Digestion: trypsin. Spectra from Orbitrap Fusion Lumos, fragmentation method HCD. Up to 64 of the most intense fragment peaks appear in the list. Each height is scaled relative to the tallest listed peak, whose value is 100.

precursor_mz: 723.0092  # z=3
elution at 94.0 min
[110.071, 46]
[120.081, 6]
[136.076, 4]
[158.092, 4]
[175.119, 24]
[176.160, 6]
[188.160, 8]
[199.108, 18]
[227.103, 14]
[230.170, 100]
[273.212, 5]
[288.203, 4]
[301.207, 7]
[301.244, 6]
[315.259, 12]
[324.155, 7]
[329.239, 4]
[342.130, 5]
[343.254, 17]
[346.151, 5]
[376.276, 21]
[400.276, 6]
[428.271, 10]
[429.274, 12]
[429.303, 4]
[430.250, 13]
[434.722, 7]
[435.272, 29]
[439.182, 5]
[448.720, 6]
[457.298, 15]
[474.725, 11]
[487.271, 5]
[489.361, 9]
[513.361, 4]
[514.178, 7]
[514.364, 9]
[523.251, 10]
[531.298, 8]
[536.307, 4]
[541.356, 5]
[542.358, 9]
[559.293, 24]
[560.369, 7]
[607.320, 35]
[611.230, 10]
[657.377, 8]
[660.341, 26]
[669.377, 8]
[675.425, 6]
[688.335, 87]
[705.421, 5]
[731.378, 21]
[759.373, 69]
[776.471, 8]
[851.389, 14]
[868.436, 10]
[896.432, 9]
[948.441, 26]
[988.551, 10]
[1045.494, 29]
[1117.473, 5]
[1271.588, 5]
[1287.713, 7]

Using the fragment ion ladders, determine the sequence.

At charge 3+, a precursor m/z of 723.0092 gives a neutral mass of 2166.006 Da.

Series: y; read from: C-terminus; start: water plus a proton (19.018):
y1 175.119: +156.101 = R
y2 288.203: +113.084 = L/I
y3 435.272: +147.069 = F
y5 607.320: +172.048 = a gap consistent with D + G
y7 851.389: +244.069 = a gap consistent with D + E, or M(+15.99) + P
y8 948.441: +97.052 = P
y9 1045.494: +97.053 = P
y11 1271.588: +226.094 = a gap consistent with E + P
MH+ minus the last y ion: 895.43 = an unassigned stretch

The b series is read from the N-terminus and starts from a proton (1.007):
b1 301.207: +300.200 = A with the terminal +229.16
b2 430.250: +129.043 = E
b3 559.293: +129.043 = E
b4 688.335: +129.042 = E
b5 759.373: +71.038 = A
b6 896.432: +137.059 = H

That gives [TMT6plex]-AEEEAH[gap 226.094]PP[gap 244.069][gap 172.048]FLR; these steps do not settle the rest. Leu and Ile weigh the same, so both are written L.

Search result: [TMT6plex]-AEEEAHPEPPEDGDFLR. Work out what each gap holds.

226.094: PE, 226.095 by calculation
244.069: ED, 244.070 by calculation
172.048: GD, 172.048 by calculation
Calculated mass 2166.007 Da; observed 2166.006 Da.

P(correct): 0.99
Marked peaks:
* 230.170 = cleaved tag
* 688.335 = b4
* 759.373 = b5
* 110.071 = Imm-H
* 607.320 = y5
* 435.272 = y3
* 1045.494 = y9
* 948.441 = y8
* 660.341 = a4
* 559.293 = b3
* 175.119 = y1
* 731.378 = a5
* 199.108 = int. PE-CO
* 227.103 = int. PE
* 851.389 = y7
* 430.250 = b2
* 474.725 = y8++
* 868.436 = a6
* 523.251 = y9++
* 611.230 = int. PPEDGD
* 896.432 = b6
* 531.298 = a3
* 301.207 = b1
* 514.178 = int. PEDGD
* 324.155 = int. PEP
* 120.081 = Imm-F
* 448.720 = b6++
* 1271.588 = y11
* 342.130 = int. PED
* 273.212 = a1
* 439.182 = int. PPED
* 288.203 = y2
* 158.092 = y1-NH3